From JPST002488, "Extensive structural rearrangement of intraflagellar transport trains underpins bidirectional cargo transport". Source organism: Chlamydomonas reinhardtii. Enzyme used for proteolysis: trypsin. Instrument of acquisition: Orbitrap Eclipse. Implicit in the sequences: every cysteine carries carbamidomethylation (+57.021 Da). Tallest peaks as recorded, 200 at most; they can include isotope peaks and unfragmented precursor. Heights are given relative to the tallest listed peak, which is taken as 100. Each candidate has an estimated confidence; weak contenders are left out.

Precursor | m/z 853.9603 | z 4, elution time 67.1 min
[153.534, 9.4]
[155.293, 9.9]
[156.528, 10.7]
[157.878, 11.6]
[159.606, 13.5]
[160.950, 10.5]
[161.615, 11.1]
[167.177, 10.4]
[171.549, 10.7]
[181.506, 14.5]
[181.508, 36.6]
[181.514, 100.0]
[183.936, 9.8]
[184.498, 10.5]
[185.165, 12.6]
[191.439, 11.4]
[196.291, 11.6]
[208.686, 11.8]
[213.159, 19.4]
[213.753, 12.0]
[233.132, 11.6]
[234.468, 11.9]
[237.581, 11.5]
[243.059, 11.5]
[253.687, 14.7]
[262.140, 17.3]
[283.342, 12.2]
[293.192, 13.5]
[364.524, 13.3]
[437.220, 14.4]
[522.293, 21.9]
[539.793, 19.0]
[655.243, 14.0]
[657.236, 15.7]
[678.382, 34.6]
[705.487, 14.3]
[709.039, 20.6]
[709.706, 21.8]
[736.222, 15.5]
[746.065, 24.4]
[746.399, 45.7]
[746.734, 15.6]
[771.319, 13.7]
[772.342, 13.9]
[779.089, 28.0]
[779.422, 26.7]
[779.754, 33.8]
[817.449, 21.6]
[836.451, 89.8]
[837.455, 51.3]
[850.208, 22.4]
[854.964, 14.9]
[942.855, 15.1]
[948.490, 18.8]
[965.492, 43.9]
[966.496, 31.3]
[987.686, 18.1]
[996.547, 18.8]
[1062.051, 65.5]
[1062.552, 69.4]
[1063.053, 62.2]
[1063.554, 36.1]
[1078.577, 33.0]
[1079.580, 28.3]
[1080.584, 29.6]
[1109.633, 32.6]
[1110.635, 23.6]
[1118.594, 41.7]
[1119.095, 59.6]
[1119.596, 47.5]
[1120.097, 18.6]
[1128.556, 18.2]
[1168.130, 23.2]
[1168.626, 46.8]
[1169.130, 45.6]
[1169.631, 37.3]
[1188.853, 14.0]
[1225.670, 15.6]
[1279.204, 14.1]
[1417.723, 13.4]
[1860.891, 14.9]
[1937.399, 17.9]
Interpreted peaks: 185.165 a2 | 213.159 b2 | 262.140 y2 | 522.293 y4 | 539.793 y10^2+ | 678.382 y6 | 746.065 b19^3+ | 746.399 b19^3+ M+1 | 746.734 b19^3+ M+2 | 779.089 b20^3+ | 779.422 b20^3+ M+1 | 779.754 b20^3+ M+2 | 836.451 y8 | 837.455 y8 M+1 | 965.492 y9 | 966.496 y9 M+1 | 996.547 b9 | 1062.051 b18^2+ | 1062.552 b18^2+ M+1 | 1063.053 b18^2+ M+2 | 1063.554 b18^2+ M+3 | 1078.577 y10 | 1079.580 y10 M+1 | 1080.584 y10 M+2 | 1109.633 b10 | 1110.635 b10 M+1 | 1118.594 b19^2+ | 1119.095 b19^2+ M+1 | 1119.596 b19^2+ M+2 | 1120.097 b19^2+ M+3 | 1168.130 b20^2+ | 1168.626 b20^2+ M+1 | 1169.130 b20^2+ M+2 | 1169.631 b20^2+ M+3
Likeliest peptide: IVSSRDPLQLPWKEMNIDLVIEGTGVFIDK
Match probability: 90%
Runners-up: n/a
Modified residues: none
Molecular formula: C155H250N38O46S
Calculated mass: 3411.8112 Da
Precursor mass error: +0.3 ppm
Explained intensity: 61%
Bond coverage: 11 of 29
Observed mass: 3411.812 Da
Residues the ladder does not order: I1-V2, S3-Q9, P11-D18, G23-T24, G25-V26, F27-I28, D29-K30